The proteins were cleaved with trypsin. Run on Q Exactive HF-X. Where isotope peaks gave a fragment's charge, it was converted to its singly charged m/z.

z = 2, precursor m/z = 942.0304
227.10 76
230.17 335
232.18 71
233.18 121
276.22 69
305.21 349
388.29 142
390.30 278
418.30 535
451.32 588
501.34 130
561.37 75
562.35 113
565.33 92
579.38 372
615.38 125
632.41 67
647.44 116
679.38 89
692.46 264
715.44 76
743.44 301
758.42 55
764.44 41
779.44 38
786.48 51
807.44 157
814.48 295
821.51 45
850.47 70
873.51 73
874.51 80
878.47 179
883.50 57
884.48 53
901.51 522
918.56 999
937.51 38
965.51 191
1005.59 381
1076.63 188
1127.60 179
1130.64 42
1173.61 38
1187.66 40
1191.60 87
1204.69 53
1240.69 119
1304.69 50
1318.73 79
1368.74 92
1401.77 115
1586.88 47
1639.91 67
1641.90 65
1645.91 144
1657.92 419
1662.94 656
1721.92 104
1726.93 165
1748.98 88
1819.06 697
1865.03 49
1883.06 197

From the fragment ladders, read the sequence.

The precursor has m/z 942.0304 and charge 2+, which gives a neutral mass of 1882.046 Da.

From the C-terminus, the y series, with water plus one proton (19.018) as its origin:
y1 451.32: +432.30 = K(+304.21)
y2 579.38: +128.06 = Q
y3 692.46: +113.08 = L/I
y4 821.51: +129.05 = E
y5 918.56: +97.05 = P
y6 1005.59: +87.03 = S
y7 1076.63: +71.04 = A
y8 1204.69: +128.06 = Q
y9 1318.73: +114.04 = N
Gap from the last y ion to MH+: 564.32 = a gap consistent with L/I + M(+15.99), or P + Y, after taking off the terminal +304.21

b ions: N-terminus first, starting mass one proton (1.007):
b1 418.30: +417.29 = L/I with the terminal +304.21
b2 565.33: +147.03 = M(+15.99)
b3 679.38: +114.05 = N
b4 807.44: +128.06 = Q
b5 878.47: +71.03 = A
b6 965.51: +87.04 = S
b8 1191.60: +226.09 = a gap consistent with E + P
b9 1304.69: +113.09 = L/I
Step from the last b ion to MH+ less water: 560.35 = a gap consistent with K(+304.21) + Q

Match = (+304.21)-LM(+15.99)NQASPEIQK(+304.21), mass (calc.) = 1882.048 Da. The masses do not tell L from I, so that choice is not read from the ladders.

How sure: confident
What each peak is: 227.10 (PE internal) | 305.21 (cleaved tag) | 390.30 (a1) | 418.30 (b1) | 451.32 (y1) | 501.34 (b2-CH4SO) | 561.37 (y2-H2O) | 562.35 (y2-NH3) | 565.33 (b2) | 579.38 (y2) | 615.38 (b3-CH4SO) | 679.38 (b3) | 692.46 (y3) | 743.44 (b4-CH4SO) | 779.44 (a4) | 807.44 (b4) | 814.48 (b5-CH4SO) | 821.51 (y4) | 850.47 (a5) | 878.47 (b5) | 901.51 (b6-CH4SO) | 918.56 (y5) | 937.51 (a6) | 965.51 (b6) | 1005.59 (y6) | 1076.63 (y7) | 1127.60 (b8-CH4SO) | 1187.66 (y8-NH3) | 1191.60 (b8) | 1204.69 (y8) | 1240.69 (b9-CH4SO) | 1304.69 (b9) | 1318.73 (y9) | 1368.74 (b10-CH4SO) | 1401.77 (y10-CH4SO) | 1883.06 (precursor)